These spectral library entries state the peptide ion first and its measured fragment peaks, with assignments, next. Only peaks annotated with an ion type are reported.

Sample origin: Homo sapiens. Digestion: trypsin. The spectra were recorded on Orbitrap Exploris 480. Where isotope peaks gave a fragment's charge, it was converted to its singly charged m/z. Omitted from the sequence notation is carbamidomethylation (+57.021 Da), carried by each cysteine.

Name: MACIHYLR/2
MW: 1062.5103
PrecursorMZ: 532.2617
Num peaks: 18
110.071 149 immonium H
133.043 238 immonium C(cam)
136.075 98 immonium Y
175.090 257 a2
175.119 203 y1
203.085 124 b2
232.074 52 internal-AC
288.201 65 y2
335.120 34 a3
351.204 29 y5 2+
363.115 306 b3
411.180 32 internal-CIH
451.266 275 y3
588.327 875 y4
701.411 367 y5
844.404 93 y6-NH3
861.438 999 y6
932.475 757 y7
Confidence: 99%